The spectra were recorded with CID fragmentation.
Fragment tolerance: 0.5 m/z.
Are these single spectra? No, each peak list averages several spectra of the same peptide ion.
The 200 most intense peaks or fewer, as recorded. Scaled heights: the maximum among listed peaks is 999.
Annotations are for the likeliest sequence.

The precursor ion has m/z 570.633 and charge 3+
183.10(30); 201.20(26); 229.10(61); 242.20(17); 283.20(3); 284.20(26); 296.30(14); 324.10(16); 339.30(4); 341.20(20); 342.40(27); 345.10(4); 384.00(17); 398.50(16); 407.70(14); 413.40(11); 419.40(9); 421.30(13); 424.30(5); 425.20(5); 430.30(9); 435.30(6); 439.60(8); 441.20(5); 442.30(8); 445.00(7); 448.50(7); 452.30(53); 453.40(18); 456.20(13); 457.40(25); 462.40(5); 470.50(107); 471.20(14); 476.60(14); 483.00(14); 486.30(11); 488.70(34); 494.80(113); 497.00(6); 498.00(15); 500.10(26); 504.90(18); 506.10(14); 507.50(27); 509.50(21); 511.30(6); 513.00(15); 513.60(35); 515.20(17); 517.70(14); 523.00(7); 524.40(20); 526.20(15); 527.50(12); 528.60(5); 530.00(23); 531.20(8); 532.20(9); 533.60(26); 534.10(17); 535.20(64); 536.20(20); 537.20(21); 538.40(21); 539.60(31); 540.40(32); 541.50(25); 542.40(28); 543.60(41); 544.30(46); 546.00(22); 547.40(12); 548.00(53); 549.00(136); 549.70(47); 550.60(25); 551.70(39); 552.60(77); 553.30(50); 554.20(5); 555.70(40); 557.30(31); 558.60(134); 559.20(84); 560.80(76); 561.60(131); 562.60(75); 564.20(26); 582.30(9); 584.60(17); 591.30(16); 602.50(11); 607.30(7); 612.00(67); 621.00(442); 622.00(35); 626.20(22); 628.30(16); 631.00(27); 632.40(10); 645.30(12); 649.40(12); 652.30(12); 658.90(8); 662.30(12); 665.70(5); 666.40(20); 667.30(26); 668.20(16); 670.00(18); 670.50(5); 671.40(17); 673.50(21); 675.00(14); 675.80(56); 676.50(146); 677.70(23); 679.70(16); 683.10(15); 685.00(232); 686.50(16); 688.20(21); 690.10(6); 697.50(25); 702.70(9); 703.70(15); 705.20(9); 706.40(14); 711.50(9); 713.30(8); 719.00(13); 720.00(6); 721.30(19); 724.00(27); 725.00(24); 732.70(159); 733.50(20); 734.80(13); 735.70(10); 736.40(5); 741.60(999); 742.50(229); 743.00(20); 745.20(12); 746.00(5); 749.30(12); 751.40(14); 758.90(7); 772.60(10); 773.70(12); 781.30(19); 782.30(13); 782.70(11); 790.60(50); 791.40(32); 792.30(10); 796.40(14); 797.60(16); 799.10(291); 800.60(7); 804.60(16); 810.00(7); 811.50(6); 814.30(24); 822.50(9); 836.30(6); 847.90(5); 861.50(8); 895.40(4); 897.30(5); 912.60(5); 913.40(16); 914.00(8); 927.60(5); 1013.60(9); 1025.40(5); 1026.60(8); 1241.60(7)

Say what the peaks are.
y_2 284.20, y_6 814.30, y_7²⁺ 457.40, y_10²⁺ 621.00, y_11²⁺ 685.00, y_12²⁺ 741.60, y_12³⁺ 494.80, y_13²⁺ 799.10, b_2 229.10, b_4-H2O 452.30, a_2 201.20, y_12-H2O²⁺ or y_12-NH3²⁺ 732.70, b_4-H2O M+1 453.40

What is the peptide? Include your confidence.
{"LDLQVDLVETYHHK": "confident, 99%"}

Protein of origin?
Putative glutathione S-transferase C460.02c (SPBC460.02c, B5BP46), residues 25 to 38.

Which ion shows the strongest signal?
m/z 741.60 represents y_12²⁺, namely the last 12 residues (LQVDLVETYHHK), charge 2+.